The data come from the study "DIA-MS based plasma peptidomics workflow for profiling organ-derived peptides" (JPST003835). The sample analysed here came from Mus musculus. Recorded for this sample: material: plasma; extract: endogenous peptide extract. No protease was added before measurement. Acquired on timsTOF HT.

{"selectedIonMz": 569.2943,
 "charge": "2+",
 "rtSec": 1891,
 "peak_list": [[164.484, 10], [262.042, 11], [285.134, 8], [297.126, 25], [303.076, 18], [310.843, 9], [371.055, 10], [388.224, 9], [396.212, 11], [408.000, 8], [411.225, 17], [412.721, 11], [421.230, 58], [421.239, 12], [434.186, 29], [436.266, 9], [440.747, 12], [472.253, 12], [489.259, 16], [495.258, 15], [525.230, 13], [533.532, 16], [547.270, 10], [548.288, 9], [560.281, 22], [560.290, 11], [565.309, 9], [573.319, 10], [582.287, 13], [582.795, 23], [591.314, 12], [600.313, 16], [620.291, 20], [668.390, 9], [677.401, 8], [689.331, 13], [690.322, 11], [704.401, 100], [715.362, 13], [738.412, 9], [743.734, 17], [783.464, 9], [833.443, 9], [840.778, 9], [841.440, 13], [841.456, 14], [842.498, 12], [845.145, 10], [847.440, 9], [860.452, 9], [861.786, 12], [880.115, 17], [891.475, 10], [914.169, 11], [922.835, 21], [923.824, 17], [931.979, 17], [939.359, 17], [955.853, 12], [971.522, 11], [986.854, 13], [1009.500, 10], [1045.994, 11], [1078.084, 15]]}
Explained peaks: 297.126 [y2 +FM]; 434.186 [y3 +H]; 547.270 [y4 +L]; 1009.500 [y8]; 591.314 [b5]; 704.401 [b6 +L]; 841.456 [b7 +H]; 421.230 [b7^2]; 411.225 [b4-NH3]; 412.721 [b7-NH3^2]; 560.290 [p-H2O^2]
Suggested sequence: KGLEYLHFM
Chance of being right: 95%
Also possible: -
Chemical formula: C54H80N12O13S
Bond coverage: 4 of 8
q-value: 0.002
Observed mass: 1136.574 Da
Residues the ladder does not order: G2-Y5, F8-M9